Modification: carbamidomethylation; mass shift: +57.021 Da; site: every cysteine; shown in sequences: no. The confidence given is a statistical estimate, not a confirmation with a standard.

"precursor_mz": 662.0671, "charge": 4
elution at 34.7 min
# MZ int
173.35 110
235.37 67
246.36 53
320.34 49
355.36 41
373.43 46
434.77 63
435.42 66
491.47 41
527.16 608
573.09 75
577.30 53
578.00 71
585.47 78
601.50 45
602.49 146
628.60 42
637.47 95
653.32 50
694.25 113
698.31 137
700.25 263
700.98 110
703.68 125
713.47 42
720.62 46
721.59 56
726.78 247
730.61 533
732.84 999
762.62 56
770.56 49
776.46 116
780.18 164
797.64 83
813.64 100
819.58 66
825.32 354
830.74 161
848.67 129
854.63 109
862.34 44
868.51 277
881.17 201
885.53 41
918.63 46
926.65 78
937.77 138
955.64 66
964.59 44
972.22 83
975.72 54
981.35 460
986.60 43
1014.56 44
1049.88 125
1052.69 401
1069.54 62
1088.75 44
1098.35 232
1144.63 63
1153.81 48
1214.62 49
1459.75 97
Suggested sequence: TAFMPHSLTTVGEEYLHEGVAEAR 90%
Modified residues: none
Calculated mass: 2644.2592 Da
Backbone bonds with an ion: 16 of 23
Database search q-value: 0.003
Explained peaks:
173.35 → b2
246.36 → y2
320.34 → b3
434.77 → y8^2+
491.47 → y9^2+
573.09 → y10^2+
585.47 → y6-NH3
602.49 → y6
637.47 → y11^2+
700.25 → y19^3+
713.47 → y7-H2O
721.59 → y13-H2O^2+
730.61 → y13^2+
732.84 → y20^3+
776.46 → y21^3+
780.18 → y14^2+
825.32 → y22^3+
830.74 → y15^2+
868.51 → y8
881.17 → y16^2+
885.53 → b8
937.77 → y17^2+
964.59 → y9-NH3
972.22 → y18-H2O^2+
981.35 → y18^2+
986.60 → b9
1049.88 → y19^2+
1069.54 → b10-H2O
1098.35 → y20^2+
1144.63 → y10
1459.75 → y13

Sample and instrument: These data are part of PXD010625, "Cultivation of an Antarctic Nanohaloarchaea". Recorded for this sample: run type: fraction series; organism: Candidatus Nanohaloarchaeum antarcticus with Halorubrum lacusprofundi (enrichment co-culture); material: cells (whole cell protein extract); extract: SDS-PAGE gel slice, in-gel trypsin digest; fraction: gel slice 52-95 kDa. Digest: trypsin. Instrument for these spectra: Orbitrap Fusion Lumos. Fragment masses are of low resolution, good to about 0.5 m/z.